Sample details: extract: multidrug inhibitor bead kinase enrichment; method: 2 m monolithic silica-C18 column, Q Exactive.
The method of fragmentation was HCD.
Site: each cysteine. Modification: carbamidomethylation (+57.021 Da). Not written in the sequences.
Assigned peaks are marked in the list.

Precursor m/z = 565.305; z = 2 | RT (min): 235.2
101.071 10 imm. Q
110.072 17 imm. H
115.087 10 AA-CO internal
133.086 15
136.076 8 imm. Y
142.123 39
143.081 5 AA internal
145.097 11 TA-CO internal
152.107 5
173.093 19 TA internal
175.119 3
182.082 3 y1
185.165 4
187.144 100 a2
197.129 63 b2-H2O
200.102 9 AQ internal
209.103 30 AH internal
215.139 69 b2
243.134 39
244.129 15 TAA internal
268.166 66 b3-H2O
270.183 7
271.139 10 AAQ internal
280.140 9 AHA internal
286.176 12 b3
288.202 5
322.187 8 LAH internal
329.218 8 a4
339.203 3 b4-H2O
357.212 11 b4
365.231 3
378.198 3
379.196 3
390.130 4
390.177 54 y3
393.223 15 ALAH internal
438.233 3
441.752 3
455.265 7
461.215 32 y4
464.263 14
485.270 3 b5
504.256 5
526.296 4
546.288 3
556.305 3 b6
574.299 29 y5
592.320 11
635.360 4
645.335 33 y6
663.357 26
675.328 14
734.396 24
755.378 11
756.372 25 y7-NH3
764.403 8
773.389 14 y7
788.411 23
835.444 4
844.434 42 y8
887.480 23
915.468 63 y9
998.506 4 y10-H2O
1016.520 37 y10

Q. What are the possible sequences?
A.
  ITAAQALAHAY	99%

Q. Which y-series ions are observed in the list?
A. y1, y3, y4, y5, y6, y7, y8, y9 and y10.